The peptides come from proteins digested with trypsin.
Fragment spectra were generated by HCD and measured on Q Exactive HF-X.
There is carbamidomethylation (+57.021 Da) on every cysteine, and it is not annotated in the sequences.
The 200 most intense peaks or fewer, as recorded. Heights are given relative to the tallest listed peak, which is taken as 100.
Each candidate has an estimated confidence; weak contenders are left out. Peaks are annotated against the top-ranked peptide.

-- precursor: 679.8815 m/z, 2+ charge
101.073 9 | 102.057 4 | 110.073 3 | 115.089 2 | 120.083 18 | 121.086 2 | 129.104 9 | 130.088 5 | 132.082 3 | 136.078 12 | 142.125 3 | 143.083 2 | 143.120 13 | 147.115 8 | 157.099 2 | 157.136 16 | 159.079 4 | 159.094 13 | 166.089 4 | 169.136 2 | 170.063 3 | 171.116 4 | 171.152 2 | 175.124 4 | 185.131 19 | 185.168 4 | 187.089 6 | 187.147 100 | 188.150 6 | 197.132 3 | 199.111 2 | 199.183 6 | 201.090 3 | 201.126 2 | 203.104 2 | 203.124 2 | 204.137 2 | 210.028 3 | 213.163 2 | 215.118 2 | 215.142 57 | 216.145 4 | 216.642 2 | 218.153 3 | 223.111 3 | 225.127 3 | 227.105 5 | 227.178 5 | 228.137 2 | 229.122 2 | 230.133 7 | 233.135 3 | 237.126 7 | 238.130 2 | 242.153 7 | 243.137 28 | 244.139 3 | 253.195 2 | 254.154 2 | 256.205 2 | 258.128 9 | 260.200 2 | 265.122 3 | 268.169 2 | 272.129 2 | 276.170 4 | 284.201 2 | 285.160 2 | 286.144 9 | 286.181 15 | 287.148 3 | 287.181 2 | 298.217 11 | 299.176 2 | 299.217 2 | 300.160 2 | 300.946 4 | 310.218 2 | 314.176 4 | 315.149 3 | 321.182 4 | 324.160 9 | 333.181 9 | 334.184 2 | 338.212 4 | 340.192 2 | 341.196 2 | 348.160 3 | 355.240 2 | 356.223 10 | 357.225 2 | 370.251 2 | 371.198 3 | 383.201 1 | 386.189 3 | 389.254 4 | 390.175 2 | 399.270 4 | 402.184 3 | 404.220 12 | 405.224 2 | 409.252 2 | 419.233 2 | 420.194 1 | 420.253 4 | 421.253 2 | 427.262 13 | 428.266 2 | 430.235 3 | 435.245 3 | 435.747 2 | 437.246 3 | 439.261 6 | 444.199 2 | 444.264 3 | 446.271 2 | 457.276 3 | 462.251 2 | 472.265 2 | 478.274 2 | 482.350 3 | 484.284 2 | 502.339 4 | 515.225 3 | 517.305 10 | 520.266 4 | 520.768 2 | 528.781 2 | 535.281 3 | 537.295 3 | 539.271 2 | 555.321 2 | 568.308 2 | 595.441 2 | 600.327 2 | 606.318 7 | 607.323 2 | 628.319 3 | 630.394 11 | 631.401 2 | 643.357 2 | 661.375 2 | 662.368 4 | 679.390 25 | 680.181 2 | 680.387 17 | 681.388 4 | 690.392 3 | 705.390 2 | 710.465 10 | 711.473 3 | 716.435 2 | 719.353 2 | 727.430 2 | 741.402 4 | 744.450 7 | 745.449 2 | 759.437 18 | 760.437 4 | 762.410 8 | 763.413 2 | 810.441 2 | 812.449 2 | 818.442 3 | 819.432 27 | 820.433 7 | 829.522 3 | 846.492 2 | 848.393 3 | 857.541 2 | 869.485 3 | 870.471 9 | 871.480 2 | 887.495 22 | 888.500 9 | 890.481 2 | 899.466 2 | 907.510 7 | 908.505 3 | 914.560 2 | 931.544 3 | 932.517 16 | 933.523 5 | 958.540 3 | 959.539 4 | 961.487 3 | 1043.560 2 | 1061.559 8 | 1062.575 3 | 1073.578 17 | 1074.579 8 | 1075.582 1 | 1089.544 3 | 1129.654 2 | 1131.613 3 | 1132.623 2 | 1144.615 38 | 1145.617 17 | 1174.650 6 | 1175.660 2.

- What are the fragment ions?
  a2 = 187.147, b2 = 215.142, y10 = 1144.615, int(EI) = 243.137, y8 = 887.495, y7 = 759.437, y9 = 1073.578, y10 M+1 = 1145.617, b3 = 286.181, imm. W = 159.094, y4 = 404.220, y6 = 630.394, y5 = 517.305, int(EIL) = 356.223, int(AW) = 258.128, y1-H2O = 129.104, y8 M+1 = 888.500, imm. Q = 101.073, y8-NH3 = 870.471, y3 = 333.181, y1 = 147.115, y9 M+1 = 1074.579, int(LAG) = 242.153, int(AW-CO) = 230.133, int(IL-CO) = 199.183, a2 M+1 = 188.150, int(IL) = 227.178, y1-NH3 = 130.088, b2 M+1 = 216.145, y7 M+1 = 760.437, int(EIL-H2O) = 338.212, imm. E = 102.057, b2-H2O = 197.132, y8-H2O = 869.485, y8-H2O++ = 435.245, int(AWQ) = 386.189, int(EI-H2O) = 225.127, int(QEI) = 371.198, a4 = 444.264, y9++ = 537.295, int(EI) M+1 = 244.139, int(WQ) = 315.149, int(QEIL) = 484.284, b3-H2O = 268.169, y9-NH3++ = 528.781, b4 = 472.265, y8-NH3 M+1 = 871.480, y6 M+1 = 631.401, y8-H2O++ M+1 = 435.747, b3 M+1 = 287.181, y3 M+1 = 334.184, y4 M+1 = 405.224, int(ILAG) = 355.240, int(EIL) M+1 = 357.225, b5 = 600.327, y9 M+2 = 1075.582

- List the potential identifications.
  TIAWQEILAGEK
Confidence: very high
Alternatives: -
Likely co-fragmented peptide: AILELGGVADVSSK, 2+, precursor 679.89. Ions: b2 = 185.131, b3 = 298.217, y3 = 321.182, y4 = 420.253, b4 = 427.262, y5 = 535.281, y6 = 606.318, y7 = 705.390, y8 = 762.410, y9 = 819.432, y10 = 932.517, y11 = 1061.559, y12 = 1174.650